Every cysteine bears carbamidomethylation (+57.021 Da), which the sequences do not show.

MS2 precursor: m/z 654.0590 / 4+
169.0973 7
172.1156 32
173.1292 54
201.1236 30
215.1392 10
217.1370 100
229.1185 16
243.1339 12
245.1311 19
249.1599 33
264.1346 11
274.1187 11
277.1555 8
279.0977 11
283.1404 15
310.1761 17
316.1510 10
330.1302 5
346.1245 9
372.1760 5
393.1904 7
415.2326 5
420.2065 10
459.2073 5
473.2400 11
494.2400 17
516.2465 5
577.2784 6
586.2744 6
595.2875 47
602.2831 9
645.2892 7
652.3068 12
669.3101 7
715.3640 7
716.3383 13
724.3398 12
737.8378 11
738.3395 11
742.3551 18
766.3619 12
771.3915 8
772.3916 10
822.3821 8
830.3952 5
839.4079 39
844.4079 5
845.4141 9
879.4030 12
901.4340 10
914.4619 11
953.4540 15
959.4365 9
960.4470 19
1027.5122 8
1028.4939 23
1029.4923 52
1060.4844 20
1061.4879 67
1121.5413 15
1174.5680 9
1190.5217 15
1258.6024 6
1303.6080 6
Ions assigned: 264.1346: a2 | 274.1187: b2-H2O | 283.1404: internal PAN | 330.1302: internal EEA | 372.1760: internal IEE | 393.1904: y3 | 420.2065: y7 2+ | 494.2400: y4 | 516.2465: b4-H2O | 577.2784: y5-H2O | 595.2875: y5 | 645.2892: b5-H2O | 669.3101: b11-H2O 2+ | 724.3398: y6-H2O | 737.8378: b12-H2O 2+ | 738.3395: b12-NH3 2+ | 742.3551: y6 | 822.3821: y7-NH3 | 830.3952: b7-NH3 | 839.4079: y7 | 879.4030: b15-NH3 2+ | 953.4540: y8 | 1060.4844: b18 2+ | 1121.5413: y10 | 1258.6024: y11
Top hit: QYIEEALQDHQHPANPFTTMSR
P(correct): 90%
Precursor mass error: -0.3 ppm; Explained intensity: 31%; Observed mass: 2612.207 Da; Order not fixed by the main ion series: Q1-Q11, P13-A14, M20-R22

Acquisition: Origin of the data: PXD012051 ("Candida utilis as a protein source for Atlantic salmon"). The sample was prepared from Salmo salar. Sample conditions: material: blood plasma. The peptides come from proteins digested with trypsin. Measured on Q Exactive.